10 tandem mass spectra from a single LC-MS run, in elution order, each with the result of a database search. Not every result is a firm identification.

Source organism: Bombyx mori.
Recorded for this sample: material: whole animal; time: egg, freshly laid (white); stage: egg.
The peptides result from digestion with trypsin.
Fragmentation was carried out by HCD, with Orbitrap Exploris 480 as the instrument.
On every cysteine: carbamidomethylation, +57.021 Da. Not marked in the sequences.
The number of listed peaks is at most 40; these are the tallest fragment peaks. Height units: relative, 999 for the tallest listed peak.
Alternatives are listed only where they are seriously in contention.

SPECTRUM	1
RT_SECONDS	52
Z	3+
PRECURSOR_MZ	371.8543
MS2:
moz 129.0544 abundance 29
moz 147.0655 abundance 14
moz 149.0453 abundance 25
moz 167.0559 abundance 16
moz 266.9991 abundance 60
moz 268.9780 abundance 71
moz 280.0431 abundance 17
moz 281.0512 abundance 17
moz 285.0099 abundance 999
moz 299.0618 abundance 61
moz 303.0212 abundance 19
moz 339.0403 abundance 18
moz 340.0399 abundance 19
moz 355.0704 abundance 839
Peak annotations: nothing assigned
Leading candidate: unassigned

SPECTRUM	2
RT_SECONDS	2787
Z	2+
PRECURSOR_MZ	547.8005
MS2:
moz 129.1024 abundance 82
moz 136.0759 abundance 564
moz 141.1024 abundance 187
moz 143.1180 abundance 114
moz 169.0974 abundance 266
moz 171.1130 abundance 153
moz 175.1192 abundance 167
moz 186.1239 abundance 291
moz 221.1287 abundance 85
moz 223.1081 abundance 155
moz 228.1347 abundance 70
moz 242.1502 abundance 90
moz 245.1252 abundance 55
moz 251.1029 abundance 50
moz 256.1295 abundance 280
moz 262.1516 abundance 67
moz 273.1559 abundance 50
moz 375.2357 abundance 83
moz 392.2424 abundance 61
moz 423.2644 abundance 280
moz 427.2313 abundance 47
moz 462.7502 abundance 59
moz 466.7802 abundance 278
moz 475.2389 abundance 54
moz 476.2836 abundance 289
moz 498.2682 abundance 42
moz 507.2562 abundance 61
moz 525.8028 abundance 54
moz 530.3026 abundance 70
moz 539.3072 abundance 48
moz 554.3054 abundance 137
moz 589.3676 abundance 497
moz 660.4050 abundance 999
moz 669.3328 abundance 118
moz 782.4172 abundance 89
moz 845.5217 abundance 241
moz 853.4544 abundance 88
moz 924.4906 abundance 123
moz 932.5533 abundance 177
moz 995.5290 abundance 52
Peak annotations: 175.12 y1, 554.31 y4, 669.33 y5, 782.42 y6, 853.45 y7, 427.23 y7^2+, 924.49 y8, 462.75 y8^2+, 995.53 y9, 498.27 y9^2+, 171.11 b2, 242.15 b3, 143.12 a2
Leading candidate: VAAAIDHLER
Probability correct: 0.99
Theoretical neutral mass: 1093.5880 Da | Bond coverage: 7 of 9

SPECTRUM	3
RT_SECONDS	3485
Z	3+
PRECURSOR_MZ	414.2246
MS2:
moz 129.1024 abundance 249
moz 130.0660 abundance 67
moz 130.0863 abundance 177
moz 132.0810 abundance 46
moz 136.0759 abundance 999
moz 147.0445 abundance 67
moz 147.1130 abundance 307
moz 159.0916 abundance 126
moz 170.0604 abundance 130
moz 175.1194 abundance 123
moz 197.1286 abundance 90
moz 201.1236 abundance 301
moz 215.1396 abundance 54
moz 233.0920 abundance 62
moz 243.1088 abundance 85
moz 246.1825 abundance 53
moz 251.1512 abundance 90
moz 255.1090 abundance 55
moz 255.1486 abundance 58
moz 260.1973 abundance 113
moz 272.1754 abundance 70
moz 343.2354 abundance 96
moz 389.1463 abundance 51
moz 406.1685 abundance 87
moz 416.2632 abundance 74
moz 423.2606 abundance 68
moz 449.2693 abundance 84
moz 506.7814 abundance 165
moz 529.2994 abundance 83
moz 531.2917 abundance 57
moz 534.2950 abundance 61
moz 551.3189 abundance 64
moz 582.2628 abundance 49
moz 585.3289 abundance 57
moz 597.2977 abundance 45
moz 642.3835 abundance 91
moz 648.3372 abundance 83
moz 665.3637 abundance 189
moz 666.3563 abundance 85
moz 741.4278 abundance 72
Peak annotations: 175.12 y1, 416.26 y3, 531.29 y4, 741.43 y6, 449.27 y7^2+, 506.78 y8^2+, 597.30 b5, 201.12 a2
Leading candidate: DLDRPIDQIR
Probability correct: 0.99
Theoretical neutral mass: 1239.6571 Da | Bond coverage: 7 of 9 | Protein's organism: Bombyx mori

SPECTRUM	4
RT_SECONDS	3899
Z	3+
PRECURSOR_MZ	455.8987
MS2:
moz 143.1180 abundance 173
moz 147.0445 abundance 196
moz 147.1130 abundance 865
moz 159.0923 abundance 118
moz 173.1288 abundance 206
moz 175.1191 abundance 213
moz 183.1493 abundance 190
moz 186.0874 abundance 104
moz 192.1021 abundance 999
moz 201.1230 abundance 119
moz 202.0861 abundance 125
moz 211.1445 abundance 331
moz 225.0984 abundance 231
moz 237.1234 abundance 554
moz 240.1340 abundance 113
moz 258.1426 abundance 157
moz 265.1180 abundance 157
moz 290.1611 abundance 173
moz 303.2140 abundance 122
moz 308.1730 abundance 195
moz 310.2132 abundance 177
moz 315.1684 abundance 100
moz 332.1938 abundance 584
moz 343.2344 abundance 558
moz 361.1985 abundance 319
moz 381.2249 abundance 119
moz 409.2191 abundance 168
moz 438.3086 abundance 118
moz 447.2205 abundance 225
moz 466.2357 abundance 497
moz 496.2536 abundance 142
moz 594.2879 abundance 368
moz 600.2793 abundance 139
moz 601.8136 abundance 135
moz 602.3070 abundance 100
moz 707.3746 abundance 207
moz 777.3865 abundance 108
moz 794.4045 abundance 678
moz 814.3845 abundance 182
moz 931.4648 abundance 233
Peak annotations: 147.11 y1, 332.19 y3, 447.22 y4, 594.29 y5, 707.37 y6, 794.40 y7, 931.46 y8, 466.24 y8^2+, 601.81 y11^2+, 265.12 b2, 258.14 y2-NH3, 315.17 y3-NH3, 237.12 a2, 173.13 int. SI-CO, 186.09 int. GQ, 201.12 int. SI, 225.10 int. HS, 308.17 int. GIH, 409.22 int. TGIH
Leading candidate: YTGIHSIFDGQK
Probability correct: 0.99
Theoretical neutral mass: 1364.6725 Da | Bond coverage: 9 of 11 | Protein's organism: Bombyx mori

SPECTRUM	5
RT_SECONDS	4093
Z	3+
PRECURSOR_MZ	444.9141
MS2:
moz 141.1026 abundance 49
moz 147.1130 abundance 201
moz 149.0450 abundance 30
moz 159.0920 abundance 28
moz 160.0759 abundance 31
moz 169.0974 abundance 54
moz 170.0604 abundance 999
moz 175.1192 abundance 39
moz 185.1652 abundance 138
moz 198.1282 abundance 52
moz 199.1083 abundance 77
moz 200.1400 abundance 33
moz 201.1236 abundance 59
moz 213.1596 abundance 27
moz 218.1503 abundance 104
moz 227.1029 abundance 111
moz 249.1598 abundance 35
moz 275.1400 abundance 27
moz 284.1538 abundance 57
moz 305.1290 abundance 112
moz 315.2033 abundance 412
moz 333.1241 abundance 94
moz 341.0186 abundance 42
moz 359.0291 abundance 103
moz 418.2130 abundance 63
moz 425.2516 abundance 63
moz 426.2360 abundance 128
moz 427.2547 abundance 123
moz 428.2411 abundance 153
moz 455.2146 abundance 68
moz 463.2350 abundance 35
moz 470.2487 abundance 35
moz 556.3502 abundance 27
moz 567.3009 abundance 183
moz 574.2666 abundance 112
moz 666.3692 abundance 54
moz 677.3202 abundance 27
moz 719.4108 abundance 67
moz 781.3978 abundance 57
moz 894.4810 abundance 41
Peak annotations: 175.12 y1, 470.25 y4, 567.30 y5, 284.15 y5^2+, 666.37 y6, 781.40 y7, 894.48 y8, 213.16 b2, 185.17 a2
Leading candidate: VIPEIDVPGHTR
Probability correct: 0.99
Theoretical neutral mass: 1331.7197 Da | Bond coverage: 7 of 11 | Protein's organism: Bombyx mori

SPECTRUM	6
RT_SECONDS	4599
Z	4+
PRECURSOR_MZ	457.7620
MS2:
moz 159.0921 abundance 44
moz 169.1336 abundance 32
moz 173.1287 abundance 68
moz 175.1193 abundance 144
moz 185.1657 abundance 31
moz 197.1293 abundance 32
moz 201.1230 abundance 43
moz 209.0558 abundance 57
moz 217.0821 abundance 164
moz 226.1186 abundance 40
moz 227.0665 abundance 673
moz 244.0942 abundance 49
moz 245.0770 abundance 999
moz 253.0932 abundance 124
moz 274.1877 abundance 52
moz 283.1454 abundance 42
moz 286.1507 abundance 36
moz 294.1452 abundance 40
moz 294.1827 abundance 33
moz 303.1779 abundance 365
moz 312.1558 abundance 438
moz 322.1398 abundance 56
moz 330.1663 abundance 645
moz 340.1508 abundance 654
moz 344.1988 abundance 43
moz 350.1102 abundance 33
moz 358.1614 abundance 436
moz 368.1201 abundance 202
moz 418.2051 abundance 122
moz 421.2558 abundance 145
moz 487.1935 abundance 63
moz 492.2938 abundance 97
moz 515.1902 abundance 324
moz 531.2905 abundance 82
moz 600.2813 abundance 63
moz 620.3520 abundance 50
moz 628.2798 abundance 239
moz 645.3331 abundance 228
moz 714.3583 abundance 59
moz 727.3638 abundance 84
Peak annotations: 175.12 y1, 274.19 y2, 421.26 y3, 492.29 y4, 620.35 y5, 226.12 b2-H2O, 159.09 imm. W
Leading candidate: DKWNKPVLVQQAFVR
Probability correct: 0.90
Theoretical neutral mass: 1827.0155 Da | Bond coverage: 5 of 14 | Protein's organism: Bombyx mori

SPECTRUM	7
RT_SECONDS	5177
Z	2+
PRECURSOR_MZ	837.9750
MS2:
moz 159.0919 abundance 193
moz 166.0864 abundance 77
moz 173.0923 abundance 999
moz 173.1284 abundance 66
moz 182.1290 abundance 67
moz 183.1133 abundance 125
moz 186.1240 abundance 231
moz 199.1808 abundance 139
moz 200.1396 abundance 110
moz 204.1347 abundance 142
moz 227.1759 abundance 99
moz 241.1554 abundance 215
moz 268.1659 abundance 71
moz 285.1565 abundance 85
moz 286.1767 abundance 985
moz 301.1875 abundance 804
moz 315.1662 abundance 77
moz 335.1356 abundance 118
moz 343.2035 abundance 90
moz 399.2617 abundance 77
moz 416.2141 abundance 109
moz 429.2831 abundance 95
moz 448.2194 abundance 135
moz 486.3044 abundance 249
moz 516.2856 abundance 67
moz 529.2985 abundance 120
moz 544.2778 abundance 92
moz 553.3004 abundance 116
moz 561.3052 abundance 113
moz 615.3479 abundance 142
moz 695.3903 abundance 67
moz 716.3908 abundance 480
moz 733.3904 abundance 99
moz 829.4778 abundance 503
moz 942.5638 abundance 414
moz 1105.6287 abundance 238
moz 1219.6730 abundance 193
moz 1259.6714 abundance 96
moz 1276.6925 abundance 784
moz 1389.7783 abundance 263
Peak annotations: 204.13 y2, 301.19 y3, 429.28 y4, 486.30 y5, 615.35 y6, 716.39 y7, 829.48 y8, 942.56 y9, 1105.63 y10, 1219.67 y11, 1276.69 y12, 1389.78 y13, 695.39 y13^2+, 173.09 b2, 286.18 b3, 399.26 b4, 733.39 b7, 186.12 y2-H2O, 1259.67 y12-NH3, 268.17 b3-H2O, 553.30 b6-NH3, 199.18 int. LL-CO, 227.18 int. LL, 285.16 int. LGN, 315.17 int. EGK, 335.14 int. GNY, 416.21 int. TEGK, 448.22 int. LGNY
Leading candidate: TALLGNYLLTEGKPGK
Probability correct: 0.99
Theoretical neutral mass: 1673.9352 Da | Bond coverage: 13 of 15 | Protein's organism: Bombyx mori

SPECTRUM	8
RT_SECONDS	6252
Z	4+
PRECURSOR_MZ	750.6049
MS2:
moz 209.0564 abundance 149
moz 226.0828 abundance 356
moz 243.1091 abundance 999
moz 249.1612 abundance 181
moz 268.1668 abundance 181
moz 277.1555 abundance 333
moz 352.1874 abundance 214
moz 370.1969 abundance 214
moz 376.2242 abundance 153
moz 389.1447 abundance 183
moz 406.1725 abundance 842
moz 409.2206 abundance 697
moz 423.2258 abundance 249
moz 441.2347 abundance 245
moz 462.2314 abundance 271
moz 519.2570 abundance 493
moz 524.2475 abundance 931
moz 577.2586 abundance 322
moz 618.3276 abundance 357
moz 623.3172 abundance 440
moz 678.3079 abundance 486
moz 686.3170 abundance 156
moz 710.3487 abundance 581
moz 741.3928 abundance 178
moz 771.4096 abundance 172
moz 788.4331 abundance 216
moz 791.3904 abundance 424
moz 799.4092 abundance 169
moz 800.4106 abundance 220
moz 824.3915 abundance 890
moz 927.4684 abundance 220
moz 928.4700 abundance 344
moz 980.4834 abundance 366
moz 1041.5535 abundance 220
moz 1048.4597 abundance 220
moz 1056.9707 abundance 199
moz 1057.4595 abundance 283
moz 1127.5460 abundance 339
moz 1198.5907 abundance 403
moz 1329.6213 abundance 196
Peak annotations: 462.23 y4, 577.26 y5, 678.31 y6, 791.39 y7, 268.17 b3-H2O
Leading candidate: ALTITAYYDEYYNQQNSGILTDATDR
Probability correct: 0.60

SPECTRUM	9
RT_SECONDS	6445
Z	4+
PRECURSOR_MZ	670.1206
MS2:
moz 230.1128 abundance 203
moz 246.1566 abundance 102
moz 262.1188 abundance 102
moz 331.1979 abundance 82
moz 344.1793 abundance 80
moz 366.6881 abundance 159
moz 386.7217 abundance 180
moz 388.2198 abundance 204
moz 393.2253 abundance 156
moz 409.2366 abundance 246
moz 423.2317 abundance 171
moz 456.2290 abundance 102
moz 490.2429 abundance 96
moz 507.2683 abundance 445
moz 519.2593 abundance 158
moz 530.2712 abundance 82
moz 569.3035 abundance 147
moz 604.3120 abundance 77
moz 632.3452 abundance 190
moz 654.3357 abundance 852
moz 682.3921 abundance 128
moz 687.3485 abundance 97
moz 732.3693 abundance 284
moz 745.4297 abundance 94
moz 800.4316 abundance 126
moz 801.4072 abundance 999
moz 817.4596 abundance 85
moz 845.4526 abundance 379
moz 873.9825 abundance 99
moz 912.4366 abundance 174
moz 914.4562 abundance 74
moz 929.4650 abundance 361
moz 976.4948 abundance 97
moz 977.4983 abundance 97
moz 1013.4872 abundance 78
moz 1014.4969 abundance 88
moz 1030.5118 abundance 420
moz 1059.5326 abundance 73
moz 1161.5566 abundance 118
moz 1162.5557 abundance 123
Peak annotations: 331.20 y3, 388.22 y4, 519.26 y5, 632.35 y6, 745.43 y7, 1161.56 y10, 873.98 b17^2+, 1162.56 y10 isotope
Leading candidate: KKPVALLMHGLLGSADDWLLMGPSK
Probability correct: 0.90
Theoretical neutral mass: 2676.4495 Da | Bond coverage: 7 of 24 | Protein's organism: Bombyx mori

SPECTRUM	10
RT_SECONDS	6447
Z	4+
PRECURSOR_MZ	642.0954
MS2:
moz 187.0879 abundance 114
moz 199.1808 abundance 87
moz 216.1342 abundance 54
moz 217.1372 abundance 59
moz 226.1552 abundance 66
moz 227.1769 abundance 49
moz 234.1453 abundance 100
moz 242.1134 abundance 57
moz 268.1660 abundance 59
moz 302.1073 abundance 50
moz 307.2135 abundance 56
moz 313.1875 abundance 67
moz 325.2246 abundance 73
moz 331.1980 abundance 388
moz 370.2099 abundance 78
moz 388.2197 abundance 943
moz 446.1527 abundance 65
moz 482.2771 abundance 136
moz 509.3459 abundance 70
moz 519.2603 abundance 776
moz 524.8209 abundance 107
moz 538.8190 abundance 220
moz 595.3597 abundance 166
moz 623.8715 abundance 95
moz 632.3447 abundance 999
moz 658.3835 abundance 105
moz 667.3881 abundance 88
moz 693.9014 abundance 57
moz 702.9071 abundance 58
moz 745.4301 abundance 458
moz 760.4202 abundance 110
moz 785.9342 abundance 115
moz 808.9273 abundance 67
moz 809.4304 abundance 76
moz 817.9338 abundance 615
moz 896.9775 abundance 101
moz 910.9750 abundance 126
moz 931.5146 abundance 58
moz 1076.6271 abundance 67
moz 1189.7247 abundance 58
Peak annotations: 234.15 y2, 331.20 y3, 388.22 y4, 519.26 y5, 632.34 y6, 745.43 y7, 931.51 y8, 226.16 b2, 325.22 b3, 509.35 b5, 482.28 b9^2+, 1076.63 b10, 538.82 b10^2+, 1189.72 b11, 595.36 b11^2+, 623.87 b12^2+, 667.39 b13^2+, 702.91 b14^2+, 760.42 b15^2+, 817.93 b16^2+, 910.98 b17^2+, 216.13 y2-H2O, 313.19 y3-H2O, 370.21 y4-H2O, 307.21 b3-H2O, 658.38 b13-H2O^2+, 693.90 b14-H2O^2+, 808.93 b16-H2O^2+, 199.18 int. LL-CO, 227.18 int. LL, 242.11 int. GPS, 268.17 int. PVA, 809.43 b16-H2O^2+ isotope
Leading candidate: KPVALLM(+15.99)HGLLGSADDWLLMGPSK
Probability correct: 0.99
Theoretical neutral mass: 2564.3495 Da | Bond coverage: 17 of 23 | Protein's organism: Bombyx mori